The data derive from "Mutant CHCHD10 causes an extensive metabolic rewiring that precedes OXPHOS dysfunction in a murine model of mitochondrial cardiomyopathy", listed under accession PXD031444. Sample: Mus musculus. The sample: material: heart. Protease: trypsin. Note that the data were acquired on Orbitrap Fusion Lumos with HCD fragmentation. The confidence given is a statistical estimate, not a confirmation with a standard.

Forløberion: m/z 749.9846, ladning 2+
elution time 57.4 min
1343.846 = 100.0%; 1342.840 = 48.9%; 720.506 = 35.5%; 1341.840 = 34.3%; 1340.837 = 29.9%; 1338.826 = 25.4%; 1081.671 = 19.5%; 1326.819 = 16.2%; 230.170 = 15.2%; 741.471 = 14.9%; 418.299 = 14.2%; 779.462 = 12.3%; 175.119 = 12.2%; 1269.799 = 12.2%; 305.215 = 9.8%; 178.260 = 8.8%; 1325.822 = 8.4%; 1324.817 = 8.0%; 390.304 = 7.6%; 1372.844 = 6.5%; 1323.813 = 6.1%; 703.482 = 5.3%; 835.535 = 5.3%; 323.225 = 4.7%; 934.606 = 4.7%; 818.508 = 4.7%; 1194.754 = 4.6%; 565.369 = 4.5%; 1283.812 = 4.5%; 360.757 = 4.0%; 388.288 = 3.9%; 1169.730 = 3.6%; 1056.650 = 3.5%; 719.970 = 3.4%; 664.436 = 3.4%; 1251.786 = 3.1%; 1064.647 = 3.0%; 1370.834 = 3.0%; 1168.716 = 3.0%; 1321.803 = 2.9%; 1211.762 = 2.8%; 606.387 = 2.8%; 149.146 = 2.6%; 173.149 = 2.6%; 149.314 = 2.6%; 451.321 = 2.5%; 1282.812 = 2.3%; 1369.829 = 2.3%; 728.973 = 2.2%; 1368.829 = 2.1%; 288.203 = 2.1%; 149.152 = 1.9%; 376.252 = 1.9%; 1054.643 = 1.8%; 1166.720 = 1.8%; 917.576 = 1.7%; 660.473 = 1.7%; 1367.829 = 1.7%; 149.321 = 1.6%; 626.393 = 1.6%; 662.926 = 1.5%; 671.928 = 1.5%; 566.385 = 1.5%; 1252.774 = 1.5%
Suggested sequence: (tmtpro)-LFVDK(tmtpro)IR - 99%
Modified residues: a TMTpro tag on the N-terminus and a TMTpro tag on K5 | Share of listed intensity explained: 29% | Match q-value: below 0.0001
Fragment assignments: y1 175.119, y2 288.203, y3 720.506, y4 835.535, y5 934.606, y6 1081.671, b1 418.299, b2 565.369, b3 664.436, b4 779.462, b5 1211.762, b5++ 606.387, b6++ 662.926, y3-NH3 703.482, y4-NH3 818.508, y5-NH3 917.576, y6-NH3 1064.647, a1 390.304, precursor-NH3++ 741.471, cleaved tag 305.215